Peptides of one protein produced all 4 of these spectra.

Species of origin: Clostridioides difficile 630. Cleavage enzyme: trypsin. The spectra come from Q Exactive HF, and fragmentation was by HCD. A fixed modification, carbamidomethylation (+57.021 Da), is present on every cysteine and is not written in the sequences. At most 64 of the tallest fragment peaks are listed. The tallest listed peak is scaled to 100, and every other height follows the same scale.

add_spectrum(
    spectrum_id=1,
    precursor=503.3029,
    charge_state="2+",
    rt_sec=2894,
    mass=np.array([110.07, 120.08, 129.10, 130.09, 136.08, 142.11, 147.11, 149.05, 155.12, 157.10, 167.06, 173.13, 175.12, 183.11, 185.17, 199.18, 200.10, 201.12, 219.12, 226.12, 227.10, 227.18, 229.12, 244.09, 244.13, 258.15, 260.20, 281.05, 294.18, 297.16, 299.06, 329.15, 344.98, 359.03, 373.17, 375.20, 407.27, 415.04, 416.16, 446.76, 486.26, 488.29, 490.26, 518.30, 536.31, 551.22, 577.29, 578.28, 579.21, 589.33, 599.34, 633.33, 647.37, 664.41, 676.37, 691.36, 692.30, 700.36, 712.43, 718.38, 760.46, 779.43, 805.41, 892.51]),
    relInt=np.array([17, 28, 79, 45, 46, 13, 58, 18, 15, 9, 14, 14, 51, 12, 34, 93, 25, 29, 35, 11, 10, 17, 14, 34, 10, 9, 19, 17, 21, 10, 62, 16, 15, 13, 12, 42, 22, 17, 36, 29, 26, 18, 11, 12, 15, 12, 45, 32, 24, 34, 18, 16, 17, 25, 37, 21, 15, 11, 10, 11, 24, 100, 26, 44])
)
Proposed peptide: LLDKELFK (0.99)
Fragment matches: immonium F (120.08), y1-H2O (129.10), y1-NH3 (130.09), y1 (147.11), a2 (199.18), b2 (227.18), y2 (294.18), int. DKE (373.17), y3 (407.27), y7(2+) (446.76), int. LDKE (486.26), y4-H2O (518.30), y4 (536.31), b5 (599.34), y5-NH3 (647.37), y5 (664.41), b6 (712.43), y6 (779.43), y7 (892.51)
Probably mixed in: YDHYIPETLAER [z=3] - y1 (175.12), y3 (375.20), b3 (416.16), y4 (488.29), y5 (589.33)

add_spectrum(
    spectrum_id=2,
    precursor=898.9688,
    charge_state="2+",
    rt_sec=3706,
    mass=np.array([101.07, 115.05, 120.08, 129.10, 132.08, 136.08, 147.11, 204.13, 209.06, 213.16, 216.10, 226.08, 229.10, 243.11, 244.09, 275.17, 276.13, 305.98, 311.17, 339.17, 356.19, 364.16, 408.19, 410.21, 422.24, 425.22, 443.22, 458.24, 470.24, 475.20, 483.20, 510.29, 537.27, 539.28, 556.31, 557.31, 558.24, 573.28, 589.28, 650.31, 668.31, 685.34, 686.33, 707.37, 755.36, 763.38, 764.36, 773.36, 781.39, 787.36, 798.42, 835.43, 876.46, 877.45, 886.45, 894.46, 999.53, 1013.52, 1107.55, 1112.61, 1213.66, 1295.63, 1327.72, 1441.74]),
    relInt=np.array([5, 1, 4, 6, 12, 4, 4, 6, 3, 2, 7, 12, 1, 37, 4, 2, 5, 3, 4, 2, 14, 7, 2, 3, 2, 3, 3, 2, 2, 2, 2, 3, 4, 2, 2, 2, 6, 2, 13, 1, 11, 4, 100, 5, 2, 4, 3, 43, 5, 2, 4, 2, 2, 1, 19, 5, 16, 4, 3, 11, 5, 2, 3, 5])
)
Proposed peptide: NQINNTLIISPPQCGK (0.99)
Fragment matches: immonium Q (101.07), y1-H2O (129.10), y1 (147.11), y2 (204.13), int. NT (216.10), b2-NH3 (226.08), int. NN (229.10), b2 (243.11), b3-NH3 (339.17), b3 (356.19), y3 (364.16), int. INNT (443.22), b4 (470.24), y4-NH3 (475.20), int. PPQC (483.20), y5 (589.28), y6 (686.33), y7-H2O (755.36), y7 (773.36), b7-NH3 (781.39), y8 (886.45), b8-NH3 (894.46), y9 (999.53), y10 (1112.61), y11 (1213.66), y12 (1327.72), y13 (1441.74)

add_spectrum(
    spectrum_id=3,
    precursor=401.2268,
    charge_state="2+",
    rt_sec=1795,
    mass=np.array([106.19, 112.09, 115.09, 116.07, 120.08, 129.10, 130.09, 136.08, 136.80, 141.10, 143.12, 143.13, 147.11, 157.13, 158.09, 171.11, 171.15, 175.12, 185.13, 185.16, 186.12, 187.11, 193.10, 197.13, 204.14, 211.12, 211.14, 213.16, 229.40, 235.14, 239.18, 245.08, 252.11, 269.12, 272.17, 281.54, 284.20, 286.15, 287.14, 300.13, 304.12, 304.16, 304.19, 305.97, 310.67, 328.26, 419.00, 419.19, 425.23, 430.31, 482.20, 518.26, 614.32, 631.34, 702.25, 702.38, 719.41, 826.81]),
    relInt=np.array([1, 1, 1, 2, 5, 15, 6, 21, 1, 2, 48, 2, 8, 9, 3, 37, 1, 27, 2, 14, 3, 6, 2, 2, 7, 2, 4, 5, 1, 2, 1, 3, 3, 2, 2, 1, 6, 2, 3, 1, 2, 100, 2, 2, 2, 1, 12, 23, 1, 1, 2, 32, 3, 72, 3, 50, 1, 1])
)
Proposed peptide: VALVDER (0.99)
Fragment matches: immonium R-NH3 (112.09), a2 (143.12), int. AL-CO (157.13), y1-NH3 (158.09), b2 (171.11), y1 (175.12), int. AL (185.13), int. LV-CO (185.16), int. LV (213.16), int. DE (245.08), b3 (284.20), y2-H2O (286.15), y2-NH3 (287.14), y2 (304.16), y3 (419.19), y4 (518.26), y5-NH3 (614.32), y5 (631.34), y6 (702.38)

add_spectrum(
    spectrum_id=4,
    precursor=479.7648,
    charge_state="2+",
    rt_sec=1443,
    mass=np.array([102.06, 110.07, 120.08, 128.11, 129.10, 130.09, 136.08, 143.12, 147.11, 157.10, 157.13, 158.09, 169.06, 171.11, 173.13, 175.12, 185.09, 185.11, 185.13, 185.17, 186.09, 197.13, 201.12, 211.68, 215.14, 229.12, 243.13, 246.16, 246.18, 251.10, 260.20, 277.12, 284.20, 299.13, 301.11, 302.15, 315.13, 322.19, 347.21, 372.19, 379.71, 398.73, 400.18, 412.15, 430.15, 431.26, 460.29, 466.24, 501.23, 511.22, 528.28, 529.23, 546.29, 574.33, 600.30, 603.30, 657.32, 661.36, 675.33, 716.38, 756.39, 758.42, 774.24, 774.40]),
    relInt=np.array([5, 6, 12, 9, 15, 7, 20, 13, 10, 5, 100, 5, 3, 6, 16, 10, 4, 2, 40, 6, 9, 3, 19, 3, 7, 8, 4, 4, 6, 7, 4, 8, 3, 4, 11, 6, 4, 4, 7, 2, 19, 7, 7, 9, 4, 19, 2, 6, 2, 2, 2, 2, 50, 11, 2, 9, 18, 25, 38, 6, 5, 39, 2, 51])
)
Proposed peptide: AIVEDGQVK (0.99)
Fragment matches: immonium E (102.06), y1-H2O (129.10), y1-NH3 (130.09), y1 (147.11), a2 (157.13), int. GQ-CO (158.09), b2 (185.13), int. GQ (186.09), int. VE (229.12), y2 (246.18), b3 (284.20), int. DGQ (301.11), int. DGQV (400.18), int. EDGQ (430.15), y4 (431.26), y5 (546.29), y6-H2O (657.32), y6 (675.33), y7-H2O (756.39), y7 (774.40)
Probably mixed in: VTPSNIATR [z=2] - y1 (175.12), b2 (201.12), y3 (347.21), y4 (460.29), y5 (574.33), y6 (661.36), y7 (758.42)

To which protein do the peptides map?
Stage III sporulation protein AA (spoIIIAA, Q18B54).

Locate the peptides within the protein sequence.
AIVEDGQVK (112-120), NQINNTLIISPPQCGK (152-167), VALVDER (192-198), LLDKELFK (286-293).

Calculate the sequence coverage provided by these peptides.
They account for 40 of the protein's 322 residues (12%).